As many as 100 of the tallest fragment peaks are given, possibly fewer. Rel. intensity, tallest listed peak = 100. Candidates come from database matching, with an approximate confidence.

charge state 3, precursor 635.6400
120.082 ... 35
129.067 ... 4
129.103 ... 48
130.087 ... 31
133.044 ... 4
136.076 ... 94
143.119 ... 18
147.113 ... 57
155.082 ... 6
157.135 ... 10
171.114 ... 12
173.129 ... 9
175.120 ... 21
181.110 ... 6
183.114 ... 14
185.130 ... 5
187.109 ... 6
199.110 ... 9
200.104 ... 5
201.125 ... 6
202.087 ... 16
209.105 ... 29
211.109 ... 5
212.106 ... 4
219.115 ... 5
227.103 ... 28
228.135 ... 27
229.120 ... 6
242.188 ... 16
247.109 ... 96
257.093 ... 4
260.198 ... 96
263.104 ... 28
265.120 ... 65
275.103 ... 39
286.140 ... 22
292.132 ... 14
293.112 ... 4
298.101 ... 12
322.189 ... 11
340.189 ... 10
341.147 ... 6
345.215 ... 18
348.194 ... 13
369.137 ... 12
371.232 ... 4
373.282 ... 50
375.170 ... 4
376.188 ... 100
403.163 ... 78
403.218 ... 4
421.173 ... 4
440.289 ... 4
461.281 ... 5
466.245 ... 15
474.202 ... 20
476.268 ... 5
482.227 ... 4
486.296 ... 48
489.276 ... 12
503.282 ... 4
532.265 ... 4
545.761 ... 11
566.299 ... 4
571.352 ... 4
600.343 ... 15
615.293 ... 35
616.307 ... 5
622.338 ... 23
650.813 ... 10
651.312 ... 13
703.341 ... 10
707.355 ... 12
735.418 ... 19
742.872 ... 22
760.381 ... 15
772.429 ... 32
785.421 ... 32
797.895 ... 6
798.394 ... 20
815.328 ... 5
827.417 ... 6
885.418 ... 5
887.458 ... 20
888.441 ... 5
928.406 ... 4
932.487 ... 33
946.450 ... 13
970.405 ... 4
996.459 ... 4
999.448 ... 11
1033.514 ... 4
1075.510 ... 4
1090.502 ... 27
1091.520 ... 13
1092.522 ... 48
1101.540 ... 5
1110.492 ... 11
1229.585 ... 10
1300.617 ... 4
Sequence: EYQALAHC[Carbamidomethyl]FGQNPELK
Chance of being right: 99%
Mods: carbamidomethylation on C8 | Chemical formula: C84H125N23O26S | Theoretical neutral mass: 1903.8887 Da | Mass error: +5.0 ppm | Share of listed intensity explained: 57% | Backbone bonds with an ion: 13 of 15 | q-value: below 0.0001 | Neutral mass: 1903.898 Da | Order not shown by the fragments: G10-Q11, P13-E14
Ion assignments: F immonium (120.08), y1-H2O (129.10), y1-NH3 (130.09), C(cam) immonium (133.04), Y immonium (136.08), y1 (147.11), int. AL-CO (157.14), int. AH-CO (181.11), int. AL (185.13), int. PE-CO (199.11), int. QA (200.10), int. AH (209.11), int. NP (212.11), int. PE (227.10), y2-H2O (242.19), y2 (260.20), a2 (265.12), b2-H2O (275.10), int. YQ (292.13), b2 (293.11), int. HC[Carbamidomethyl] (298.10), int. LAH (322.19), int. PEL (340.19), int. NPE (341.15), int. AHC[Carbamidomethyl] (369.14), y3-H2O (371.23), b3-H2O (403.16), b3 (421.17), b4-H2O (474.20), y4 (486.30), y5 (600.34), y10^2+ (615.29), y11^2+ (650.81), y11^2+ isotope (651.31), y12^2+ (707.36), y13^2+ (742.87), y7 (785.42), y14-H2O^2+ (797.90), y14-NH3^2+ (798.39), y15^2+ (888.44), y8 (932.49), y9 (1092.52), y10 (1229.59), y11 (1300.62)

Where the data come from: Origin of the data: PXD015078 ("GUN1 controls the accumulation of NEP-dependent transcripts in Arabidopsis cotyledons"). The origin of the sample is Arabidopsis thaliana. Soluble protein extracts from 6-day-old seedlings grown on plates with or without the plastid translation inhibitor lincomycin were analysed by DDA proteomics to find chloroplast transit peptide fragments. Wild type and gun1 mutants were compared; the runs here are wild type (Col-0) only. Experimental condition: strain: Col-0; genotype: wild type; material: seedlings (cotyledons); treatment: lincomycin; time: 6 days after sowing; extract: soluble protein fraction. The sample was digested using trypsin. Instrument for these spectra: Q Exactive.